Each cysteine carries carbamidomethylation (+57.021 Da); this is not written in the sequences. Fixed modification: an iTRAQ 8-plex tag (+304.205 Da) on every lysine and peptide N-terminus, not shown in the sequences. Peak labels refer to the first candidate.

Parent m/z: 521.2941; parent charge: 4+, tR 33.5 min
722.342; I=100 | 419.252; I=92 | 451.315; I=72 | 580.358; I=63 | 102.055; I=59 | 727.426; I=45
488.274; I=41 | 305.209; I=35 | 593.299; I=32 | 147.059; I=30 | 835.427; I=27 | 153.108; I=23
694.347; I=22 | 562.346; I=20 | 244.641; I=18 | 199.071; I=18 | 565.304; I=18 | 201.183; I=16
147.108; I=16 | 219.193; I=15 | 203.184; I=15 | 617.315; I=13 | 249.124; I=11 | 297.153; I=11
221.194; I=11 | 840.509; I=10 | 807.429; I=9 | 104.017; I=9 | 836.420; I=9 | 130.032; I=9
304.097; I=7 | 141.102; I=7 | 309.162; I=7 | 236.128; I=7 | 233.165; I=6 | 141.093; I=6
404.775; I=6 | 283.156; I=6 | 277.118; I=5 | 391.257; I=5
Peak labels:
102.055: immonium E
404.775: b2^2
451.315: y1
562.346: y2-18
580.358: y2
807.429: b9-18^2
Plausible peptides:
* AKFESMAEEK 90%
PTMs: only the fixed ones; Molecular formula: C71[13C]21H152N21[15N]3O27S; Precursor error: -5.9 ppm; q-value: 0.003; Precursor neutral mass: 2081.147 Da; Order not fixed by the main ion series: A1-K2, F3-E8

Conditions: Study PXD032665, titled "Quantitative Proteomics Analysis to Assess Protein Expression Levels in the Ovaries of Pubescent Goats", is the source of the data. The sample originates from Capra hircus. The study compares ovarian protein abundance between prepubertal and pubertal goats of an indigenous breed to find proteins linked to puberty onset. Left ovaries from three prepubertal and three pubertal goats were labelled with iTRAQ, pooled and analysed together by LC-MS/MS. Sample conditions: strain: Anhui white goat; material: ovary; itraq mix: prepubertal and pubertal ovaries. Protease used: trypsin. Instrument | Q Exactive HF.